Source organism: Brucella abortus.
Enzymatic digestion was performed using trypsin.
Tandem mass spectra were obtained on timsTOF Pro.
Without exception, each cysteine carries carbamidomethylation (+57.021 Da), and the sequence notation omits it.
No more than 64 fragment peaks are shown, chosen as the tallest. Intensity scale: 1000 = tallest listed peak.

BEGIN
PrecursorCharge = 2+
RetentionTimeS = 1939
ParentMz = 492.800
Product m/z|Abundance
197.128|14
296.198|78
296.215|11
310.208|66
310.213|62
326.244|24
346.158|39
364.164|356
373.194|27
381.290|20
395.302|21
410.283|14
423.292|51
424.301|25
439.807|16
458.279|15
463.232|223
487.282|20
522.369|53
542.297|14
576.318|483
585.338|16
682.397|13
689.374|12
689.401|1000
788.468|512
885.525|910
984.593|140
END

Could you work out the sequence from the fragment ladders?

Charge 2+ and m/z 492.800 put the neutral mass of the precursor at 983.585 Da.

y series | from C-terminus | start H2O + H+ (19.018):
y? 364.164: +345.146 = a gap, not read here
y? 463.232: +99.068 = V
y? 576.318: +113.086 = L/I
y? 689.401: +113.083 = L/I
y? 788.468: +99.067 = V
y? 885.525: +97.057 = P
From the last y ion to the intact peptide (MH+): 99.07 = V

b series | from N-terminus | start H+ (1.007):
b2 197.128: +196.121 = a gap, perhaps P + V
b3 296.198: +99.070 = V
b5 522.369: +226.171 = a mass that would fit L/I + L/I

Combined: VPVLLV[345.146]. These steps give only the mass of each gap. L = Leu or Ile.

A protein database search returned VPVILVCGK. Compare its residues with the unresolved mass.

345.146 = C[+57.0215]GK (calculated 345.147)
The whole peptide comes to 983.584 Da, against 983.585 measured.

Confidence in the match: very high, 99%
Peak labels: 364.164 y3, 463.232 y4, 576.318 y5, 689.401 y6, 788.468 y7, 885.525 y8, 197.128 b2, 296.198 b3, 522.369 b5, 984.593 precursor, 310.213 int PVI, 326.244 int VIL, 682.397 int PVILVC